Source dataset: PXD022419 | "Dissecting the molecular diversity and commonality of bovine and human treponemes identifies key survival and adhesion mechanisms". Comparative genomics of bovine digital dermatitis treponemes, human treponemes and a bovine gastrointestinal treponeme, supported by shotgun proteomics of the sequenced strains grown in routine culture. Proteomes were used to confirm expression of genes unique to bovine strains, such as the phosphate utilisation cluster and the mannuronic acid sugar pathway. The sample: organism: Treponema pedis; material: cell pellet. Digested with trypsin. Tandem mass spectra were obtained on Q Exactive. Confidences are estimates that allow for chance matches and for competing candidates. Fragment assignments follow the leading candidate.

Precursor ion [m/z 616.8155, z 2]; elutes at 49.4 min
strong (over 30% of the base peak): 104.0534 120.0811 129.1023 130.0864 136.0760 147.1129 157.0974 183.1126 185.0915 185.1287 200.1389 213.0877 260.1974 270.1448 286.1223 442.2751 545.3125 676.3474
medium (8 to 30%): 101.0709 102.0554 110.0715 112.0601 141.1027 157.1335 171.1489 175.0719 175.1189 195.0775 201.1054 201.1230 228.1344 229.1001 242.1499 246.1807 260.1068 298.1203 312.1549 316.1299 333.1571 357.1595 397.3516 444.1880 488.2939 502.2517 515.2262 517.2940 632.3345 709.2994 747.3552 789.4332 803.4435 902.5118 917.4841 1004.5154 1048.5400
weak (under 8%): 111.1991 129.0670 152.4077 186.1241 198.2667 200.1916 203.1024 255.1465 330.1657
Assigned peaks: y1 +K 147.1129, y2 +I 260.1974, y4 +PM 488.2939, y5 +G 545.3125, y6 +M 676.3474, y7 +I 789.4332, y8 +Q 917.4841, y9 +M 1048.5400, b2 +SP 185.0915, b3 +M 316.1299, b4 +Q 444.1880, y1-H2O 129.1023, y1-NH3 130.0864, y6-NH3 2+ 330.1657, b3-H2O 298.1203, a2 157.0974, internal MGP 286.1223, internal PMQ 357.1595, immonium Q 101.0709, immonium M 104.0534
Candidate sequences:
1. SPMQIMGPMIK (prob. 0.99)
Mods: none; Chemical formula: C53H93N13O14S3; Monoisotopic mass: 1231.6127 Da; Source protein: Hydrogenase, Fe-only (TPE_0919, S5ZTE2); Residues: 326-336